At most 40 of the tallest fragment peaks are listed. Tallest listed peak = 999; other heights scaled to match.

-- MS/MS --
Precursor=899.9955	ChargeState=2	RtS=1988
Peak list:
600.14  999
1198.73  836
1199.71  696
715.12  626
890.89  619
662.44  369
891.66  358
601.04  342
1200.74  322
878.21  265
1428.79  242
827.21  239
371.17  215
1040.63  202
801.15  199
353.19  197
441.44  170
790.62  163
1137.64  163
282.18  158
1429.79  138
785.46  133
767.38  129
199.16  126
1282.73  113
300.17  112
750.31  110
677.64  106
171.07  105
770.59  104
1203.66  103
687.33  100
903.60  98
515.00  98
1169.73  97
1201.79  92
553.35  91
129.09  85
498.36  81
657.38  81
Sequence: TPTAPQYHLKPSAFLK
Confidence: 0.99
Chemical formula: C85H131N21O22
Error: -0.7 ppm
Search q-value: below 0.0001
Protein: NHS-like protein 1 (Nhsl1, Q8CAF4)
Precursor neutral mass: 1797.976 Da
Residues the ladder does not order: T1-P2, P5-Q6, P11-F14
Assignments: y6 at 662.44, y7 at 790.62, y8 at 903.60, y9 at 1040.63, y10 at 1203.66, y12 at 1428.79, y12 2+ at 715.12, y13 2+ at 750.31, y14 2+ at 801.15, b2 at 199.16, b3 at 300.17, b4 at 371.17, b10 at 1137.64, b14 2+ at 770.59, b15 2+ at 827.21, y1-H2O at 129.09, y11-H2O 2+ at 657.38, b3-H2O at 282.18, b4-H2O at 353.19, a2 at 171.07, p-H2O 2+ at 890.89, y12 isotope at 1429.79

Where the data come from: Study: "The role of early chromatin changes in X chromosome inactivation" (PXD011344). The analysed material came from Mus musculus. The sample: strain: TX1072 female embryonic stem cell line or derived clone; material: embryonic stem cell nuclear extract; extract: anti-FLAG immunoprecipitation, on-bead digest. The proteins were cleaved with trypsin. Instrument = Orbitrap Fusion; fragmentation = HCD. Fragment tolerance: 0.5 m/z.